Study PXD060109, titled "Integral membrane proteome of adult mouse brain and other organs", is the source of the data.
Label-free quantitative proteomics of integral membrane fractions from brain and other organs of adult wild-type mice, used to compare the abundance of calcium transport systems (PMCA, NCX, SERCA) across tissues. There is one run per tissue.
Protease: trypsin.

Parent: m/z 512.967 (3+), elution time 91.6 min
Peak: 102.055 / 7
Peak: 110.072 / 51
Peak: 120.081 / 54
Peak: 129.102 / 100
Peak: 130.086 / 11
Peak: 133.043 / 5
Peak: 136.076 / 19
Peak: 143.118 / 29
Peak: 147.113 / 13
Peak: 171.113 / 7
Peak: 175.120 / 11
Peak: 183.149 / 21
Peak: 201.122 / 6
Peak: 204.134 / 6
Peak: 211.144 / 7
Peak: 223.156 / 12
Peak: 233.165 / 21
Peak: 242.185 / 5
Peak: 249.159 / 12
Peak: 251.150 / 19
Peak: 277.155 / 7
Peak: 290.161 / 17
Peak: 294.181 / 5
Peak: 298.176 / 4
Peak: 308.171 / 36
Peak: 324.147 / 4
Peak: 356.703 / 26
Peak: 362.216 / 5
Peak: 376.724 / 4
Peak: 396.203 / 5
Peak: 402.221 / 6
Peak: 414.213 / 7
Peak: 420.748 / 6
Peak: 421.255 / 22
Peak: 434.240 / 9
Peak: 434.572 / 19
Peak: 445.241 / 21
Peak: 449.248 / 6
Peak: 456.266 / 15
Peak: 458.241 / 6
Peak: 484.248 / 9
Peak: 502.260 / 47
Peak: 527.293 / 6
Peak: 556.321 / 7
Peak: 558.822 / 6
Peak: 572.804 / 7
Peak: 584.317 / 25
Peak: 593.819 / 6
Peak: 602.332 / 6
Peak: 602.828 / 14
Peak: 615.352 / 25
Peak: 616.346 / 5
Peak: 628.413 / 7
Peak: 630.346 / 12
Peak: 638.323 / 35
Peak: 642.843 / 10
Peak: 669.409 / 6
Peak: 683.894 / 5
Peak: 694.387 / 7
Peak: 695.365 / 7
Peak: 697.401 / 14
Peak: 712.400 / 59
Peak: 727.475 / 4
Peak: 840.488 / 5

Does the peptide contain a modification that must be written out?
Modifications to report: none.

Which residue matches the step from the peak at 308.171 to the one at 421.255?
The gap comes to 113.084. The residue that fits is leucine or isoleucine (L/I), residue mass 113.084.

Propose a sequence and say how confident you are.
GIHLYLKPLGPGSGK
How sure: 99%

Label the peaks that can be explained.
* 110.072 = immonium H
* 129.102 = y1-H2O
* 130.086 = y1-NH3
* 136.076 = immonium Y
* 143.118 = a2
* 147.113 = y1
* 171.113 = b2
* 183.149 = int(PL-CO)
* 204.134 = y2
* 211.144 = int(PL)
* 223.156 = int(IH-CO)
* 242.185 = int(LK)
* 249.159 = int(LY-CO)
* 251.150 = int(IH)
* 277.155 = int(LY)
* 290.161 = b3-H2O
* 308.171 = b3
* 356.703 = y8++
* 414.213 = int(HLY)
* 420.748 = y9++
* 421.255 = b4
* 445.241 = y5
* 456.266 = y13+++
* 484.248 = y6-H2O
* 502.260 = y6
* 527.293 = int(IHLY)
* 556.321 = a5
* 558.822 = y11++
* 584.317 = b5
* 669.409 = a6
* 683.894 = y13++
* 694.387 = y8-H2O
* 695.365 = y8-NH3
* 697.401 = b6
* 712.400 = y8
* 840.488 = y9